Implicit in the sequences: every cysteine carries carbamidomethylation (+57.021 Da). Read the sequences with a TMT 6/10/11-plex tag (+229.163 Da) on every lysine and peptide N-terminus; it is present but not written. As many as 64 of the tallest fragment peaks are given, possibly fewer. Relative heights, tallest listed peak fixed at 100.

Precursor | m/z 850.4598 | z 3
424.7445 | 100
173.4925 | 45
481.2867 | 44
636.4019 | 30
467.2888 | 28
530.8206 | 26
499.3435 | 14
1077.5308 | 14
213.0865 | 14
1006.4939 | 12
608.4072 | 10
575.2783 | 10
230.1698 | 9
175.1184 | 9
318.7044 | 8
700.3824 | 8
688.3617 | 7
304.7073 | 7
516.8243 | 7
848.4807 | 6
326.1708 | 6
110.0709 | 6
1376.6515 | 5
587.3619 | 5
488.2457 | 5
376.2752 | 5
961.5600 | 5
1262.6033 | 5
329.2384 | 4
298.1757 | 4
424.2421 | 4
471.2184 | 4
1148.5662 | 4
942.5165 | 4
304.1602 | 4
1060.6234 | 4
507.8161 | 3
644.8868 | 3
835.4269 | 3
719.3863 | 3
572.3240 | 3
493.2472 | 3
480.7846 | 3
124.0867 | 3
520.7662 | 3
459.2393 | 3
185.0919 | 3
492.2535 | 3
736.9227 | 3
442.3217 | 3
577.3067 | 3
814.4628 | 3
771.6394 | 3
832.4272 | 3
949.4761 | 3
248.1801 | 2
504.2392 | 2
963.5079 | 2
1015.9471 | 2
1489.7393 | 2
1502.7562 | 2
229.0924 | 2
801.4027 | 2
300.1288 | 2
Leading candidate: VIGHPDIVINNAAGNFISPSER
Probability correct: 99%
Share of listed intensity explained: 71%
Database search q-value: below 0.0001
Neutral mass: 2548.358 Da
Residues the ladder does not order: P5-D6, P19-S20
Assigned peaks: 110.0709 = immonium H; 175.1184 = y1; 185.0919 = int SP; 213.0865 = int PD; 229.0924 = int NN; 230.1698 = whole tag; 298.1757 = int ISP; 300.1288 = int NNA; 304.1602 = y2; 318.7044 = b4^2; 326.1708 = int PDI; 329.2384 = b1; 424.7445 = b6^2; 442.3217 = b2; 471.2184 = y4-NH3; 481.2867 = b7^2; 488.2457 = y4; 499.3435 = b3; 530.8206 = b8^2; 575.2783 = y5; 587.3619 = b9^2; 608.4072 = a4; 636.4019 = b4; 688.3617 = y6; 736.9227 = b12^2; 835.4269 = y7; 848.4807 = b6; 949.4761 = y8; 961.5600 = b7; 1006.4939 = y9; 1060.6234 = b8; 1077.5308 = y10; 1148.5662 = y11; 1262.6033 = y12; 1376.6515 = y13; 1489.7393 = y14

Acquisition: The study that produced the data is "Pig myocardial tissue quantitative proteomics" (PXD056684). Organism of origin: Sus scrofa domesticus. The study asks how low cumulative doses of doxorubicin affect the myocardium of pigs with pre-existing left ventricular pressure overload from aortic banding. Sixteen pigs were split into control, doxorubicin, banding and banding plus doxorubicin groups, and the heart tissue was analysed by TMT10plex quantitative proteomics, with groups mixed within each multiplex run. The sample: strain: Large White; material: myocardial tissue. Protease: trypsin. Spectra were recorded on Orbitrap Fusion using HCD fragmentation.